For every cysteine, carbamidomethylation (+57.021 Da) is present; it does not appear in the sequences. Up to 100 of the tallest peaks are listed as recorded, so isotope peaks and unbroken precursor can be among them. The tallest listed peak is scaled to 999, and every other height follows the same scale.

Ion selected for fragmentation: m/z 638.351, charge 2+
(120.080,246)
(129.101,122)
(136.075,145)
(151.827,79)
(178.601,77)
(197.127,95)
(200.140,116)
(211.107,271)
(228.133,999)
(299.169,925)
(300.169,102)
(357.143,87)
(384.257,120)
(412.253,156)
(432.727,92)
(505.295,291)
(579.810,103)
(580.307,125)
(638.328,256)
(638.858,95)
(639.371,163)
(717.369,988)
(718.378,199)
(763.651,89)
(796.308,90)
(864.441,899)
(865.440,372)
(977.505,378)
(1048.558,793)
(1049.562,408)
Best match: VQAIFPDGSLTK, highly likely, 90%
PTMs: none | Molecular formula: C58H94N14O18 | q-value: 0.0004 | Source protein: AO13 ankyrin (unc-44, Q17343) | Position in protein: 1188-1199 | Precursor neutral mass: 1274.687 Da
Labelled peaks:
| m/z | ion |
|---|---|
| 120.080 | Imm-F |
| 129.101 | y1-H2O |
| 200.140 | a2 |
| 211.107 | b2-NH3 |
| 228.133 | b2 |
| 299.169 | b3 |
| 384.257 | a4 |
| 412.253 | b4 |
| 432.727 | y8^2 |
| 505.295 | y5 |
| 579.810 | y11-H2O^2 |
| 580.307 | y11-H2O^2 isotope |
| 717.369 | y7 |
| 718.378 | y7 isotope |
| 864.441 | y8 |
| 865.440 | y8 isotope |
| 1048.558 | y10 |
| 1049.562 | y10 isotope |

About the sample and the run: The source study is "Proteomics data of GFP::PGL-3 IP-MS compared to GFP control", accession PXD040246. Species of origin: Caenorhabditis elegans. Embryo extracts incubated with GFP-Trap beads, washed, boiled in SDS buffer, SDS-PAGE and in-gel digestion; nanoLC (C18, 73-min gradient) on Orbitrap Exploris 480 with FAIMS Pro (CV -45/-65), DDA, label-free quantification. Sample details: material: embryos; treatment: heat stress (26 °C); extract: GFP-Trap immunoprecipitation. Digest: trypsin. Fragment spectra were generated by HCD and measured on Orbitrap Exploris 480.